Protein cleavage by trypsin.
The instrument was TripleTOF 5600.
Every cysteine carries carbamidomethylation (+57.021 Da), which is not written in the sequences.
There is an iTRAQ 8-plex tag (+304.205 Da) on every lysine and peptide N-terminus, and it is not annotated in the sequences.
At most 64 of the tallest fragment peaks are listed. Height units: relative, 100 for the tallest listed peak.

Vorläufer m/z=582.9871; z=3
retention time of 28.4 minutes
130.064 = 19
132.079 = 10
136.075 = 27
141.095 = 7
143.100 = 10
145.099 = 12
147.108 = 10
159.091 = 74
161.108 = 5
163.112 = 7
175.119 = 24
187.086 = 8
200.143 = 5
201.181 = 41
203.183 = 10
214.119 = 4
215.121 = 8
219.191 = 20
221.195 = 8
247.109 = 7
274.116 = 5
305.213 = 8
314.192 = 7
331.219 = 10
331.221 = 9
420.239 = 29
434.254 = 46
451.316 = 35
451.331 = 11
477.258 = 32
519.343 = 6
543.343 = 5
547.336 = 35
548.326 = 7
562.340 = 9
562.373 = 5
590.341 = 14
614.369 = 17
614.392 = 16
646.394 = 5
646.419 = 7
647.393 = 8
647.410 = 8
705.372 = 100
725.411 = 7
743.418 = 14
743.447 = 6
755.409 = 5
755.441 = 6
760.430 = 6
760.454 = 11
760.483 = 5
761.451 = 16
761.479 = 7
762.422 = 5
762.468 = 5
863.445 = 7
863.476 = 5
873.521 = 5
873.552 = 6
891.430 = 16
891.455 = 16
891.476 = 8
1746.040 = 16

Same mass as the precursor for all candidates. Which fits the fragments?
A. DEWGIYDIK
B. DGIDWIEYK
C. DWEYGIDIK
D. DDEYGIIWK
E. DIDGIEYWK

Pick B, DGIDWIEYK.

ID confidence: 0.99
Peak annotations:
451.316: y1
614.392: y2
743.418: y3
420.239: b1
477.258: b2
590.341: b3
705.372: b4
891.455: b5
725.411: y3-H2O
562.340: a3
136.075: immonium Y
159.091: immonium W
305.213: whole tag